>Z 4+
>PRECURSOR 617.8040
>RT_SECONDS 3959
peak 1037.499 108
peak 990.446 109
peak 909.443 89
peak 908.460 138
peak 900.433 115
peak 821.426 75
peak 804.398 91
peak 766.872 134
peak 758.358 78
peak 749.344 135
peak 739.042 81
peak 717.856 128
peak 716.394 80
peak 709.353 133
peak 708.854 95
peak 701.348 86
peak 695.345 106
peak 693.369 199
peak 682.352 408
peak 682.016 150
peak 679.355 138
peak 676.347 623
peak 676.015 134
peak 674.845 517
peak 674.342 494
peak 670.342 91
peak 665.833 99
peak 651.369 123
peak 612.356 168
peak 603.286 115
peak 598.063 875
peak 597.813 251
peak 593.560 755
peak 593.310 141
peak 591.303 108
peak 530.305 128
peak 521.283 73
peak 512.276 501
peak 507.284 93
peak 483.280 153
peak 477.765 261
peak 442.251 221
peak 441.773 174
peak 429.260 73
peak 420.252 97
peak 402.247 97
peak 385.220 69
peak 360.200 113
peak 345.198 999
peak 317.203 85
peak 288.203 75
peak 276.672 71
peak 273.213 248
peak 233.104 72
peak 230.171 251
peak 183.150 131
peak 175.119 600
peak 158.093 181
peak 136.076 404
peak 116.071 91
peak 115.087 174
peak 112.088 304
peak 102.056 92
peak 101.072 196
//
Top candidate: [+229.1629]-DPLGARDS[+79.9663]PGRESQYQNLR
Conf.: 99%
Formula: C97[13C]4H164N32[15N]O37P; Theoretical neutral mass: 2467.1808 Da; Precursor error: +2.5 ppm; Matched intensity: 56%; Protein: IQ motif and SEC7 domain-containing protein 2 (Iqsec2, Q5DU25); Residues: 75-93; Taxon: Mus musculus; Measured neutral mass: 2467.187 Da
Explained peaks: 175.119 = y1 | 288.203 = y2 | 402.247 = y3 | 530.305 = y4 | 693.369 = y5 | 821.426 = y6 | 908.460 = y7 | 1037.499 = y8 | 674.342 = y11²⁺ | 345.198 = b1 | 442.251 = b2 | 612.356 = b4 | 420.252 = b6²⁺ | 477.765 = b7²⁺ | 158.093 = y1-NH3 | 385.220 = y3-NH3 | 676.347 = y5-NH3 | 804.398 = y6-NH3 | 665.833 = y11-NH3²⁺ | 708.854 = y12-H3PO4²⁺ | 512.276 = b8-H3PO4²⁺ | 317.203 = a1 | 593.310 = p-H3PO4⁴⁺ | 101.072 = immonium Q | 102.056 = immonium E | 112.088 = immonium R-NH3 | 136.076 = immonium Y | 230.171 = whole tag | 674.845 = y11²⁺ 13C | 709.353 = y12-H3PO4²⁺ 13C

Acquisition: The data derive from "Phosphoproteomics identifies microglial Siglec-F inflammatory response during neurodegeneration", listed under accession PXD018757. The biological material was derived from Mus musculus. The sample: method: TMT labelled, phosphopeptide enrichment, LC-MS/MS. Peptides were generated by digestion with trypsin. Fragmentation | HCD.